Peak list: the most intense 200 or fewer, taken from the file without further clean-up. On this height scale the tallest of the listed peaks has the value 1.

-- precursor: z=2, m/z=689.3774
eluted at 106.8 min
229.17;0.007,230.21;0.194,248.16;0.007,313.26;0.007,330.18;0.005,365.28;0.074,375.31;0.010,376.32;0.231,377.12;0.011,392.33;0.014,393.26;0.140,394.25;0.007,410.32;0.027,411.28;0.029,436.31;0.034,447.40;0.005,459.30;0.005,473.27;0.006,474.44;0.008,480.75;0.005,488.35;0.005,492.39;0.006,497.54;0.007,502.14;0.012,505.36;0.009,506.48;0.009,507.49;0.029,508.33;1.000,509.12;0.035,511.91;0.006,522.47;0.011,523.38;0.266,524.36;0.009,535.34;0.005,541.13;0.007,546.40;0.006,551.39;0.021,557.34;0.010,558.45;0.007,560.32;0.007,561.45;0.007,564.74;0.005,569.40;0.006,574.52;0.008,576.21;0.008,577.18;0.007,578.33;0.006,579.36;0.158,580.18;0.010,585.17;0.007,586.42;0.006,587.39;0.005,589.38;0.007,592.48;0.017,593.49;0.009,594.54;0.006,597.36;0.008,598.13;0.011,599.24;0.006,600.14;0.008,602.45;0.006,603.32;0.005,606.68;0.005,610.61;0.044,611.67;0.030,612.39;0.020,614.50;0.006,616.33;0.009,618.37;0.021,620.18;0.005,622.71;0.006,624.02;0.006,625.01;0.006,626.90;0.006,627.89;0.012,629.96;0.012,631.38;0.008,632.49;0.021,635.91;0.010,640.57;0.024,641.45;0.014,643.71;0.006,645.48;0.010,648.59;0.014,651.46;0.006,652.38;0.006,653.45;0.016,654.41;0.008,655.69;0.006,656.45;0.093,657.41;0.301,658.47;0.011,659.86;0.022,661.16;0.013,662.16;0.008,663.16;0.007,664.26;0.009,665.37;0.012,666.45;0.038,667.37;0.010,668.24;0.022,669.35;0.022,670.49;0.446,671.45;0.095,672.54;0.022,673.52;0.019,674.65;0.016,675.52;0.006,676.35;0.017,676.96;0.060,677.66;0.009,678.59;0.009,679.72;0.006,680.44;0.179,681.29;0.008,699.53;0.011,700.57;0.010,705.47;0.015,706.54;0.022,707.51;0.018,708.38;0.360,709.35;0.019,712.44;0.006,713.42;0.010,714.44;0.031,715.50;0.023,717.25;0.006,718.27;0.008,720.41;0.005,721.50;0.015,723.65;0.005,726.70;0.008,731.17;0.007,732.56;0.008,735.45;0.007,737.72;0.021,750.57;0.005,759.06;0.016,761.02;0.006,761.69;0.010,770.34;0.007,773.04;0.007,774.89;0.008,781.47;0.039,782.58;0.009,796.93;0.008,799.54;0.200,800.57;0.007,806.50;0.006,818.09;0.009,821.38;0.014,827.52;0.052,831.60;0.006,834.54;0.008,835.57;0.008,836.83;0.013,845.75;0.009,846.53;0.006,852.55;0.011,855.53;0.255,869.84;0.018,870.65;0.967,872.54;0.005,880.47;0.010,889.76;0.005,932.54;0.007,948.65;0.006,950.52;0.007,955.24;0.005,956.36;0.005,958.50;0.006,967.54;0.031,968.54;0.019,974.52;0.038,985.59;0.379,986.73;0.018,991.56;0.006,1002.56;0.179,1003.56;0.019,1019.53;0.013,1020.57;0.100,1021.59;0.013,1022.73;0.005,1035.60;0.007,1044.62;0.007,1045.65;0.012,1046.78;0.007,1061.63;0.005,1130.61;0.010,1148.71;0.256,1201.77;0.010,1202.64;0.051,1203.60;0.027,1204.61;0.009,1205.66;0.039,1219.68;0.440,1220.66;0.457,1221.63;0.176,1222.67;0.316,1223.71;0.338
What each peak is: 376.32 y_1 +K[+229.1629], 523.38 y_2 +F, 670.49 y_3 +F, 799.54 y_4 +E, 870.65 y_5 +A, 985.59 y_6 +D, 393.26 b_1 +[+229.1629]-Y, 508.33 b_2 +D, 579.36 b_3 +A, 708.38 b_4 +E, 855.53 b_5 +F, 1002.56 b_6 +F, 781.47 y_4-H2O, 967.54 y_6-H2O, 365.28 a_1, 551.39 a_3, 827.52 a_5, 974.52 a_6, 377.12 y_1 isotope, 394.25 b_1 isotope, 524.36 y_2 isotope, 580.18 b_3 isotope, 671.45 y_3 isotope, 709.35 b_4 isotope, 782.58 y_4-H2O isotope, 800.57 y_4 isotope, 968.54 y_6-H2O isotope, 986.73 y_6 isotope, 1003.56 b_6 isotope
Call: [+229.1629]-YDAEFFK[+229.1629]
Match confidence: 99%
Modifications: a TMT 6/10/11-plex tag on the N-terminus and a TMT 6/10/11-plex tag on K7
Molecular formula: C61[13C]8H98N10[15N]2O17
Bond coverage: 6 of 6
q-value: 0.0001
Protein: NBAS subunit of NRZ tethering complex (NBAS, A2RRP1)
Position in protein: 712-718
Organism: Homo sapiens
Order not shown by the fragments: none

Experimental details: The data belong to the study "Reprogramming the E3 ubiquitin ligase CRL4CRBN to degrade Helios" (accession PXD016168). Sample species: Homo sapiens. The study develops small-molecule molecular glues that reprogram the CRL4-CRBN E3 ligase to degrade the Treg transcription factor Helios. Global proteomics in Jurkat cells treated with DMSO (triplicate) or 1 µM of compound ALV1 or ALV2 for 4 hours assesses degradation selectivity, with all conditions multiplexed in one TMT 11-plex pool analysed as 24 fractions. Conditions of this sample: run type: fraction series; strain: Jurkat; material: cells; health: T-cell acute lymphoblastic leukemia cell line; time: 4 hours; tmt channels: vehicle (DMSO) x3, ALV1 1 µM, ALV2 1 µM; fraction: 8. Proteins were digested with trypsin. Fragmentation: CID; instrument: Orbitrap Fusion Lumos. Fragment masses are of low resolution, good to about 0.5 m/z.